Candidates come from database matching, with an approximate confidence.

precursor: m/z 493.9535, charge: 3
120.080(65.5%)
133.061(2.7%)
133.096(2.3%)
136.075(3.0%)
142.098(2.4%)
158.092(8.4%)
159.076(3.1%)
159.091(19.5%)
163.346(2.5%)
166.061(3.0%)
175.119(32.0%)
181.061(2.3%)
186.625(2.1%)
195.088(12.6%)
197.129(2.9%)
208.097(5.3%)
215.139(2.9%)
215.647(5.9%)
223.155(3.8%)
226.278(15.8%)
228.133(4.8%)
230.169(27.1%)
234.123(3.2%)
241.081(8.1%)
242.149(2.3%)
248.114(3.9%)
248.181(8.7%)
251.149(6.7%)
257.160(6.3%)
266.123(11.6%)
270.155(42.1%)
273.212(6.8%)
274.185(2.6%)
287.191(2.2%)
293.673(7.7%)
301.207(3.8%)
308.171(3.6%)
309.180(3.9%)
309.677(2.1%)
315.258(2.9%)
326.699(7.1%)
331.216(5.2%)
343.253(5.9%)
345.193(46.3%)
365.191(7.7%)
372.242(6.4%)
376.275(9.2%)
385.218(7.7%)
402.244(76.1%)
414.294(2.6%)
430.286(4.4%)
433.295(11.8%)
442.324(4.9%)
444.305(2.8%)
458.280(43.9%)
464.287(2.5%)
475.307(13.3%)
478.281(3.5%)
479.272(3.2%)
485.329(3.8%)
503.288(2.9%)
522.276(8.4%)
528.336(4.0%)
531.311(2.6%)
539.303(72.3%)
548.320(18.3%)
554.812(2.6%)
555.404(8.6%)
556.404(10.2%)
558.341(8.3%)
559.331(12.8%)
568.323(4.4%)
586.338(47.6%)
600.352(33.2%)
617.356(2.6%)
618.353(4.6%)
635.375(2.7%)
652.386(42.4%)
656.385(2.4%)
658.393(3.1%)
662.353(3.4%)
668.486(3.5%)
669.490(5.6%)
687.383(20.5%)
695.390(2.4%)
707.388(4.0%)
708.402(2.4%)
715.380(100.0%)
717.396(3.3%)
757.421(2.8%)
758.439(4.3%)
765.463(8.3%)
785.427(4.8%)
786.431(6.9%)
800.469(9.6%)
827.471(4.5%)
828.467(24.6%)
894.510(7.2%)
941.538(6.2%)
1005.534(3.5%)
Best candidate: (+229.16)-N(+0.98)LQEILHGAVR (very strong)
Calculated mass: 1478.8408 Da
Mass error: -1.4 ppm
Bond coverage: 10 of 10
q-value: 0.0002
Protein match: Epidermal growth factor receptor (EGFR, P00533)
Location: 139-149
Species: Homo sapiens
Peak assignments:
m/z 175.119: y(1)
m/z 274.185: y(2)
m/z 402.244: y(4)
m/z 539.303: y(5)
m/z 270.155: y(5)^2+
m/z 652.386: y(6)
m/z 326.699: y(6)^2+
m/z 765.463: y(7)
m/z 894.510: y(8)
m/z 345.193: b(1)
m/z 458.280: b(2)
m/z 586.338: b(3)
m/z 715.380: b(4)
m/z 828.467: b(5)
m/z 941.538: b(6)
m/z 568.323: b(8)^2+
m/z 158.092: y(1)-NH3
m/z 257.160: y(2)-NH3
m/z 385.218: y(4)-NH3
m/z 522.276: y(5)-NH3
m/z 1005.534: y(9)-NH3
m/z 559.331: y(10)-H2O^2+
m/z 430.286: a(2)
m/z 558.341: a(3)
m/z 687.383: a(4)
m/z 800.469: a(5)
m/z 195.088: int(HG)
m/z 223.155: int(LH-CO)
m/z 228.133: int(GAV)
m/z 242.149: int(LQ)
m/z 251.149: int(LH)
m/z 266.123: int(HGA)
m/z 308.171: int(LHG)
m/z 365.191: int(HGAV)
m/z 230.169: intact tag

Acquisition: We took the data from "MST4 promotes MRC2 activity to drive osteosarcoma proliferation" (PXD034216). Source organism: Homo sapiens. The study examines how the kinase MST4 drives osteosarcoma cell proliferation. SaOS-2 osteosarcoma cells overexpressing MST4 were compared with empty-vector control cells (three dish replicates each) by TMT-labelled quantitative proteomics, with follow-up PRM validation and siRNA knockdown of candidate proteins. Sample details: strain: SaOS-2; material: osteosarcoma cells; tmt mix: MST4 overexpression and empty vector control, three replicates each. Proteins were digested with trypsin. Fragmentation by HCD; spectra measured on Orbitrap Fusion.